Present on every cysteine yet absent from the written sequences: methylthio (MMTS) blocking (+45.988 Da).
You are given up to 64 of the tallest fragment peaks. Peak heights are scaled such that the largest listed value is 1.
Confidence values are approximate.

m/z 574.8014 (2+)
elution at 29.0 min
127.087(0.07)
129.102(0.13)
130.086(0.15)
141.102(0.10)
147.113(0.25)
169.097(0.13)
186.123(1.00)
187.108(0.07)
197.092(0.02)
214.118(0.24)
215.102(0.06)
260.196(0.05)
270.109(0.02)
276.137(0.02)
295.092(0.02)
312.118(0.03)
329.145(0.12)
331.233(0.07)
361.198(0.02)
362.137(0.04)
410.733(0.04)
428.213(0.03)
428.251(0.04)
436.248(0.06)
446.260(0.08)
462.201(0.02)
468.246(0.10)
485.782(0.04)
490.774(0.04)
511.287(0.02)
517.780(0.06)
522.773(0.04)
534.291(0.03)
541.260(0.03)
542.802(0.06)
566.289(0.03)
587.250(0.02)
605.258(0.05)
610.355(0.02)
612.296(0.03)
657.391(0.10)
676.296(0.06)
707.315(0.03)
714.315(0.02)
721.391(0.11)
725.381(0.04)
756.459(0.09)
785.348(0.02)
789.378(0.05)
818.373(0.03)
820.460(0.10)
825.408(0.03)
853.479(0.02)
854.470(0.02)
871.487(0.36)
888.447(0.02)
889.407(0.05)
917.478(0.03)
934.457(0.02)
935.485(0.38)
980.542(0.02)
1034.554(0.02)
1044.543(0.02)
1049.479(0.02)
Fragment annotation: 147.113 [y1+ +K], 260.196 [y2+ +I], 331.233 [y3+ +A], 446.260 [y4+ +D], 721.391 [y6+ +M[Oxidation]K], 361.198 [y6++], 820.460 [y7+ +V], 410.733 [y7++], 935.485 [y8+ +D], 468.246 [y8++], 1034.554 [y9+ +V], 517.780 [y9++], 214.118 [b2+ +NV], 329.145 [b3+ +D], 428.213 [b4+ +V], 818.373 [b7+ +M[Oxidation]KD], 889.407 [b8+ +A], 129.102 [y1-H2O+], 130.086 [y1-NH3+], 428.251 [y4-H2O+], 657.391 [y6-CH4SO+], 756.459 [y7-CH4SO+], 871.487 [y8-CH4SO+], 917.478 [y8-H2O+], 436.248 [y8-CH4SO++], 485.782 [y9-CH4SO++], 197.092 [b2-NH3+], 312.118 [b3-NH3+], 825.408 [b8-CH4SO+], 186.123 [a2+], 542.802 [parent-CH4SO++], 566.289 [parent-NH3++], 187.108 [internal-VD-CO], 215.102 [internal-VD], 276.137 [internal-M[Oxidation]K], 362.137 [internal-DVM[Oxidation]], 462.201 [internal-M[Oxidation]KDA]
Leading candidate: NVDVM[Oxidation]KDAIK
P(correct): 0.99
Modified residues: oxidation on M5
Formula: C48H85N13O17S
Mass error: -2.1 ppm
Neutral mass: 1147.588 Da

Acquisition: Sampled organism(s): Marchantia polymorpha. The sample was digested using trypsin. Recorded with HCD fragmentation (instrument: Orbitrap Exploris 480).